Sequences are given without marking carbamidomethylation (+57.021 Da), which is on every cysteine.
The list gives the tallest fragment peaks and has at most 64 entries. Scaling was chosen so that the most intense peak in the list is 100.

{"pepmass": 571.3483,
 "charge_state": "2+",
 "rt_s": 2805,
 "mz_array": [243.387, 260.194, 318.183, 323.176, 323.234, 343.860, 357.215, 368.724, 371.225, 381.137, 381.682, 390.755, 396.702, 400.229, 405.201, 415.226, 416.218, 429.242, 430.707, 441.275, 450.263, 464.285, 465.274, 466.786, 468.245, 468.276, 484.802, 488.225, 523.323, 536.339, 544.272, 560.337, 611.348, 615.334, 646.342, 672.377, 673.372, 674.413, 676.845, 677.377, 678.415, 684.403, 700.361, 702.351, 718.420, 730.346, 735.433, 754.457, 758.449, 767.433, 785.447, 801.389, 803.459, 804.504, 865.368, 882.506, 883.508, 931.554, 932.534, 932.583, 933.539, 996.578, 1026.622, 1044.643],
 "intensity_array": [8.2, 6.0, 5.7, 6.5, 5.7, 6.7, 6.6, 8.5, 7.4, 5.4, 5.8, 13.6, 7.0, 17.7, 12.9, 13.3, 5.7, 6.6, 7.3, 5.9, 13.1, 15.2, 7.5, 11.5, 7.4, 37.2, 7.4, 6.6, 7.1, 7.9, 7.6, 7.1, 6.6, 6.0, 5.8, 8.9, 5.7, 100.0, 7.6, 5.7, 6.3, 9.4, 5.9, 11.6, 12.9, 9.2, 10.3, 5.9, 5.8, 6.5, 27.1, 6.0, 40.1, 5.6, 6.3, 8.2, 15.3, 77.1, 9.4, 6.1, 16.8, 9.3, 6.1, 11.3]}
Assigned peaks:
y2 +IK	260.194
y4 +GF	464.285
y6 +PL	674.413
y7 +E	803.459
y8 +K	931.554
y9 +L	1044.643
b4	468.276
b6 +PL	678.415
b7 +G	735.433
b8 +F	882.506
y5-NH3	560.337
y7-H2O	785.447
y9-H2O	1026.622
b4-H2O	450.263
b7-NH3	718.420
int. LKE	371.225
Top hit: PLKEPLGFIK
Assignment confidence: 0.99
Modified residues: none | Molecular formula: C56H92N12O13 | Theoretical neutral mass: 1140.6907 Da | Precursor mass error: -7.6 ppm | Matched intensity: 50% | Bonds covered: 7 of 9 | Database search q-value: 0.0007

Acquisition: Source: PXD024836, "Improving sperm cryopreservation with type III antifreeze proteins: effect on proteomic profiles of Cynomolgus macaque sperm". Sample conditions: organism: Macaca fascicularis; material: sperm. The peptides result from digestion with trypsin. Acquisition was done on timsTOF Pro.